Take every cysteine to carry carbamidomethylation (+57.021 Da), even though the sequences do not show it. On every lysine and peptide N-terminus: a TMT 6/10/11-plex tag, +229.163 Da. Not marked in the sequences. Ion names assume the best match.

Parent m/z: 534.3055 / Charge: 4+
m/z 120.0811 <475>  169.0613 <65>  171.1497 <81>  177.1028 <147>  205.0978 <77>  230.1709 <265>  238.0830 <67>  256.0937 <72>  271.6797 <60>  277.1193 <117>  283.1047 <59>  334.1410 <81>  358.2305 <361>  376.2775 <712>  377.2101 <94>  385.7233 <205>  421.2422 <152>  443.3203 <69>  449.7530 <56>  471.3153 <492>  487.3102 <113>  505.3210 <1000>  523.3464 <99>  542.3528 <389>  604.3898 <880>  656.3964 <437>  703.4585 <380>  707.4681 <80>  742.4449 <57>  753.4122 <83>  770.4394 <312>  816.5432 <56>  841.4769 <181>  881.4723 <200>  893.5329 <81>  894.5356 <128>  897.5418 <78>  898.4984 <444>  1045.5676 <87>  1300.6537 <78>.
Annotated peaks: imm. F 120.0811; int. GF-CO 177.1028; int. GF 205.0978; tag ion 230.1709; int. FE 277.1193; int. GFE 334.1410; b1 358.2305; y1 376.2775; a2 443.3203; b2 471.3153; y2-H2O 487.3102; y2 505.3210; b3 542.3528; y3 604.3898; b4 656.3964; y4 703.4585; a5 742.4449; b5-NH3 753.4122; b5 770.4394; y5 816.5432; b6 841.4769; b7-NH3 881.4723; b7 898.4984; b8 1045.5676; b11-H2O 1300.6537
Ranking: {"QIANNAGFEGSIVVEK": 0.99}
Elemental formula: C89[13C]8H158N22[15N]2O29
Theoretical neutral mass: 2133.1836 Da
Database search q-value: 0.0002
Protein match: Chaperonin GroEL (groEL, B8FNT7)
Precursor neutral mass: 2133.193 Da

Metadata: The material is from Desulfitobacterium hafniense DCB-2. Cell pellets sonicated, SDS-solubilised, FASP digestion with Lys-C/trypsin, TMT10plex labelling, pooled, OFF-Gel fractionation into 12 fractions; nano RP C18 LC on Orbitrap Fusion Lumos, top-speed DDA with HCD. Sample details: strain: DCB-2; material: cells; extract: OFF-Gel peptide fraction; fraction: 02. Digestion enzyme: trypsin. Spectra from Orbitrap Fusion Lumos, fragmentation method HCD.